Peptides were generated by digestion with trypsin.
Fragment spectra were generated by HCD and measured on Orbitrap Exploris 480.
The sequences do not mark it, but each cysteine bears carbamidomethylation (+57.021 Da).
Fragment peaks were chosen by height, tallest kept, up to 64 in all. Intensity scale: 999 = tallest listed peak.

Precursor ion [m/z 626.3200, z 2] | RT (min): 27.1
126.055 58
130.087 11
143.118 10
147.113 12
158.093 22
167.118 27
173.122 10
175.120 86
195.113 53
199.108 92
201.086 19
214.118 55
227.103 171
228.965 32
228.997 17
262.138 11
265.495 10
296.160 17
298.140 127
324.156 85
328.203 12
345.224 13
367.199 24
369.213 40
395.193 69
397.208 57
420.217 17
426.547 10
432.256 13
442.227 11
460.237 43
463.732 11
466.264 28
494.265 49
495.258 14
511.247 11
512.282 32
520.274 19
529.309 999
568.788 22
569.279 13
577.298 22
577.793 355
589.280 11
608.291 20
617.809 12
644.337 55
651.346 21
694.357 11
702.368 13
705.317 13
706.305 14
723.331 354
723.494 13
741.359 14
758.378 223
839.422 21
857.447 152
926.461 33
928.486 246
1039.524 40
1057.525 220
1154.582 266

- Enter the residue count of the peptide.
  The peptide has 12 residues.

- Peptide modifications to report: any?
  No.

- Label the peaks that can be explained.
  158.093 is y1-NH3, 167.118 is a2, 175.120 is y1, 195.113 is b2, 199.108 is internal PE-CO, 201.086 is internal EA, 214.118 is internal VN, 227.103 is internal PE, 296.160 is a3, 298.140 is internal PEA, 324.156 is b3, 345.224 is y3, 367.199 is a4, 395.193 is b4, 397.208 is internal PEAV, 432.256 is y4, 466.264 is a5, 494.265 is b5, 511.247 is internal PEAVN, 512.282 is y5-NH3, 529.309 is y5, 568.788 is y11-H2O++, 569.279 is y11-NH3++, 577.793 is y11++, 617.809 is p-NH3++, 644.337 is y6, 705.317 is b7-H2O, 706.305 is b7-NH3, 723.331 is b7, 741.359 is y7-NH3, 758.378 is y7, 857.447 is y8, 928.486 is y9, 1039.524 is y10-H2O, 1057.525 is y10, 1154.582 is y11

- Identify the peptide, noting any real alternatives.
  PPEAVNDPSGIR, firm

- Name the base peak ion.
  The peak at m/z 529.309 is assigned to y5, which represents the last 5 residues (PSGIR), charge 1+.